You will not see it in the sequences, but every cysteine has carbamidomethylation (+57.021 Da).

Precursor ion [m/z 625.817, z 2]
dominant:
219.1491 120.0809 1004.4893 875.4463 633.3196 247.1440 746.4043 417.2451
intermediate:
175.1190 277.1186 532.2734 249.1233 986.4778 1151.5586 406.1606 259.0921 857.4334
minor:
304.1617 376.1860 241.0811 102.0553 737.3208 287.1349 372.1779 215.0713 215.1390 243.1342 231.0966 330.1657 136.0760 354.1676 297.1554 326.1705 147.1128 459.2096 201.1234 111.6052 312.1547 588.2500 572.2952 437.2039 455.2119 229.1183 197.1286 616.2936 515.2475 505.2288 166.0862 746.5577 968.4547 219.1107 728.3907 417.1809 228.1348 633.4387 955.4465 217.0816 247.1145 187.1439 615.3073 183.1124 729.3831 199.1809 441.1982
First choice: VFEELTDIER (prob. 99%)
Elemental formula: C55H87N13O20; Matched intensity: 93%; Bonds covered: 9 of 9; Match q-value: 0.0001; Observed mass: 1249.619 Da; Order taken from the database: none
Peak identities:
175.1190  y1
304.1617  y2
417.2451  y3
532.2734  y4
633.3196  y5
746.4043  y6
875.4463  y7
1004.4893  y8
1151.5586  y9
247.1440  b2
376.1860  b3
505.2288  b4
287.1349  y2-NH3
515.2475  y4-NH3
615.3073  y5-H2O
616.2936  y5-NH3
728.3907  y6-H2O
729.3831  y6-NH3
857.4334  y7-H2O
986.4778  y8-H2O
219.1491  a2
187.1439  int. LT-CO
197.1286  int. LT-H2O
201.1234  int. DI-CO
215.1390  int. LT
217.0816  int. TD
229.1183  int. DI
231.0966  int. EE-CO
241.0811  int. EE-H2O
243.1342  int. EL
249.1233  int. FE-CO
259.0921  int. EE
277.1186  int. FE
312.1547  int. LTD-H2O
330.1657  int. LTD
354.1676  int. EEL-H2O
372.1779  int. EEL
406.1606  int. FEE
459.2096  int. ELTD
102.0553  E immonium
120.0809  F immonium

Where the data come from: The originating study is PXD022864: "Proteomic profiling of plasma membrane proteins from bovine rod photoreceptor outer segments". Organisms in this study: Bos taurus and Mus musculus. Protease used: trypsin. MS/MS on Q Exactive HF, fragmentation by HCD.